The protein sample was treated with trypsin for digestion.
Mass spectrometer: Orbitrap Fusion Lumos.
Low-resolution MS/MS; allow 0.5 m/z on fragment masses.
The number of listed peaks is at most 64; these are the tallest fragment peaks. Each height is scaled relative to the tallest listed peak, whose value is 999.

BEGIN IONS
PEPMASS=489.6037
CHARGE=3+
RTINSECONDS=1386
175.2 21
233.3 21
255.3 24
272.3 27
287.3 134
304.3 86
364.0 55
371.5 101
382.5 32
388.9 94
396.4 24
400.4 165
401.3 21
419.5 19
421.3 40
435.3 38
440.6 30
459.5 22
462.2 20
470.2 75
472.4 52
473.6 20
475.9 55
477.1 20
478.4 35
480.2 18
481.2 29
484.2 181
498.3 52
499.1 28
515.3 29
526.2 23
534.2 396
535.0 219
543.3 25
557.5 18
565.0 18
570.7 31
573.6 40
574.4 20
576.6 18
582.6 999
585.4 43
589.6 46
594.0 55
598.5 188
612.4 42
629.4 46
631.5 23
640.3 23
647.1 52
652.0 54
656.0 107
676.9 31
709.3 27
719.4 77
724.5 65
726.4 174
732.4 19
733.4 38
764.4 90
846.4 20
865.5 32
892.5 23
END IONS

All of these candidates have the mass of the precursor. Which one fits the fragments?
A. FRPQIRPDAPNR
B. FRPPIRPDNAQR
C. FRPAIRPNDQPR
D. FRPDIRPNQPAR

C = FRPAIRPNDQPR. Ion types: b and y; matched: 8 for A, 7 for B, 18 for C and 11 for D.

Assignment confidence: 0.99
Fragment matches: 175.2 -> y1, 272.3 -> y2, 287.3 -> b2-NH3, 304.3 -> b2, 371.5 -> b6++, 388.9 -> y10+++, 400.4 -> y3, 472.4 -> b4, 473.6 -> b4 M+1, 515.3 -> y4, 534.2 -> b9++ or y9++, 582.6 -> y10++, 585.4 -> b5, 598.5 -> b10++, 612.4 -> y5-NH3, 629.4 -> y5, 647.1 -> b11++, 726.4 -> y6